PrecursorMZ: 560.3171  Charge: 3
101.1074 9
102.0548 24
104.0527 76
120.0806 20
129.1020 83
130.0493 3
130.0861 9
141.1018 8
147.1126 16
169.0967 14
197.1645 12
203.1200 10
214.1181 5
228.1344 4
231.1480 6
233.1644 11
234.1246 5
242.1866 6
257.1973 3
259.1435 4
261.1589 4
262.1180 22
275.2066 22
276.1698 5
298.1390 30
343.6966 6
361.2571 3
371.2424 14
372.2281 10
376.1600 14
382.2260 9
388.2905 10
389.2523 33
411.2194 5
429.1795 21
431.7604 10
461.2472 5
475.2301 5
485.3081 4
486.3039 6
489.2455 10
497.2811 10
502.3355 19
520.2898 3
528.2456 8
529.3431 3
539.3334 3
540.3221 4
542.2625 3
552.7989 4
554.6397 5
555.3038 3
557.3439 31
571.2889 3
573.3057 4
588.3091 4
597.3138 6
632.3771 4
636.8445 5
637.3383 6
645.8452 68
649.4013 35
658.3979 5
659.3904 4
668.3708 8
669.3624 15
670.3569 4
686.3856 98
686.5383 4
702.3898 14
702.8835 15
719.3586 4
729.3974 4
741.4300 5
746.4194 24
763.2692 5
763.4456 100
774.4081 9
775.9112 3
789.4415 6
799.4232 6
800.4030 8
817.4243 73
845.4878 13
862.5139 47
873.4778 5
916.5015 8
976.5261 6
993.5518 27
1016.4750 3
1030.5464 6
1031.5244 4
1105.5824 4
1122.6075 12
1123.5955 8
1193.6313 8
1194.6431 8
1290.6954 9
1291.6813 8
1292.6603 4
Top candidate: KFLPAEMVNFNIKK
Reliability: 99%
Mods: none | Bond coverage: 12 of 13 | Source protein: FAD-dependent oxidoreductase (CPZ25_007860, A0A4P9C973) | Protein's organism: Eubacterium maltosivorans | Measured neutral mass: 1677.929 Da | Residues the ladder does not order: K1-F2
Fragment ions: 763.4456 = y6, 686.3856 = b6, 129.1020 = y1-H2O, 104.0527 = M immonium, 817.4243 = b7, 645.8452 = y11++, 862.5139 = y7, 649.4013 = y5, 389.2523 = b3, 557.3439 = b5, 298.1390 = internal-PAE, 993.5518 = y8, 102.0548 = E immonium, 746.4194 = y6-NH3, 262.1180 = internal-NF, 275.2066 = y2, 429.1795 = internal-PAEM, 120.0806 = F immonium, 502.3355 = y4, 147.1126 = y1, 669.3624 = b6-NH3, 376.1600 = internal-NFN, 702.3898 = y12++, 169.0967 = internal-PA, 371.2424 = b3-H2O, 845.4878 = y7-NH3, 1122.6075 = y9, 233.1644 = internal-FL-CO, 372.2281 = b3-NH3, 431.7604 = y7++, 489.2455 = internal-NFNI, 497.2811 = y8++, 388.2905 = y3, 130.0861 = y1-NH3, 382.2260 = y6++, 101.1074 = a1, 1290.6954 = y11, 800.4030 = b7-NH3, 1194.6431 = y10 isotope, 141.1018 = internal-PA-CO, 916.5015 = b8, 1193.6313 = y10, 668.3708 = b6-H2O, 528.2456 = internal-PAEMV, 486.3039 = b4, 597.3138 = y10++, 242.1866 = internal-IK, 799.4232 = b7-H2O, 637.3383 = y11-NH3++, 1030.5464 = b9, 976.5261 = y8-NH3, 343.6966 = b6++, 554.6397 = parent-NH3+++, 276.1698 = b2, 234.1246 = internal-NF-CO, 475.2301 = internal-VNFN, 636.8445 = y11-H2O++, 214.1181 = internal-VN, 540.3221 = b5-NH3, 261.1589 = internal-FL, 228.1344 = internal-NI, 485.3081 = y4-NH3, 259.1435 = b2-NH3, 552.7989 = y9-H2O++, 588.3091 = y10-H2O++, 632.3771 = y5-NH3, 257.1973 = y2-H2O, 539.3334 = b5-H2O, 361.2571 = a3

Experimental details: Taxonomy: Eubacterium maltosivorans. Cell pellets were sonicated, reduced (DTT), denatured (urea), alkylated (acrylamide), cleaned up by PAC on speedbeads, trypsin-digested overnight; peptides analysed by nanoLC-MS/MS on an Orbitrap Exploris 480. Sample conditions: material: cells; medium: basal medium with 2.5 g/L peptone and 2.5 g/L yeast extract; time: late exponential phase. Proteins were subjected to digestion with trypsin. Spectra were recorded on Orbitrap Exploris 480 using HCD fragmentation.